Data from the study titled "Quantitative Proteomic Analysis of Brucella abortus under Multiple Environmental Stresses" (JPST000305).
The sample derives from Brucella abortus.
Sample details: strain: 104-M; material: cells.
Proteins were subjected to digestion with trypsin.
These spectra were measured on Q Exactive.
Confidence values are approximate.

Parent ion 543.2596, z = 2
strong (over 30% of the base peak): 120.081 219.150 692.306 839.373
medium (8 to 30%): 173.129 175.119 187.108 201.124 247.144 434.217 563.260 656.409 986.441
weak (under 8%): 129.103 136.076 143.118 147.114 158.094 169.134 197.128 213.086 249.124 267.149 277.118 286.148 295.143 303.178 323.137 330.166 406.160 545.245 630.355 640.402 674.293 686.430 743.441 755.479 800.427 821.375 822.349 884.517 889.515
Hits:
- VFFEEMGAR, probability 0.99
Formula: C49H72N12O14S; Calculated monoisotopic mass: 1084.5012 Da; Mass error: +3.2 ppm; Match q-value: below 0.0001; From protein: L-ornithine N(alpha)-acyltransferase (olsB, Q2YNY9); Residues: 47-55; Organism: Brucella abortus; Precursor neutral mass: 1084.505 Da; Order taken from the database: G7-A8
Interpreted peaks: {"immonium F": 120.081, "y1-NH3": 158.094, "y1": 175.119, "a2": 219.150, "b2": 247.144, "internal-FE-CO": 249.124, "internal-FF-CO": 267.149, "internal-FE": 277.118, "y3-NH3": 286.148, "internal-FF": 295.143, "y3": 303.178, "internal-FEE": 406.160, "y4": 434.217, "y5-H2O": 545.245, "y5": 563.260, "y6-H2O": 674.293, "y6": 692.306, "b7-H2O": 822.349, "y7": 839.373, "y8": 986.441}